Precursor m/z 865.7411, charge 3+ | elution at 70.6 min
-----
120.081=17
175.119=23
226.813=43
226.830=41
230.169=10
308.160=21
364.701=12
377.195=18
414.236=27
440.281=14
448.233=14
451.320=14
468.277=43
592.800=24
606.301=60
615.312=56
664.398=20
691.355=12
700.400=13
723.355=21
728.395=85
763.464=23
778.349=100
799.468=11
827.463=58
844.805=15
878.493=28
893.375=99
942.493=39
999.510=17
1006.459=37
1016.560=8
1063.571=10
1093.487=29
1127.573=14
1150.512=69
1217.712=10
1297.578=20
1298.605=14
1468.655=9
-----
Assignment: (+304.21)-YM(+15.99)LVDGQGNFGSIDGDSAAAMR
Reliability: 99%
Monoisotopic mass: 2594.2066 Da
Observed mass: 2594.201 Da
Explained peaks: 120.081 imm(F), 175.119 y1, 377.195 y3, 440.281 a1, 448.233 y4, 468.277 b1, 606.301 y6, 615.312 b2, 664.398 b3-CH4SO, 700.400 a3, 728.395 b3, 763.464 b4-CH4SO, 778.349 y8, 799.468 a4, 827.463 b4, 878.493 b5-CH4SO, 893.375 y9, 942.493 b5, 999.510 b6, 1006.459 y10, 1063.571 b7-CH4SO, 1093.487 y11, 1127.573 b7, 1150.512 y12, 1297.578 y13, 1468.655 y15

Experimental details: Protein cleavage by trypsin. Source instrument: Orbitrap Fusion Lumos.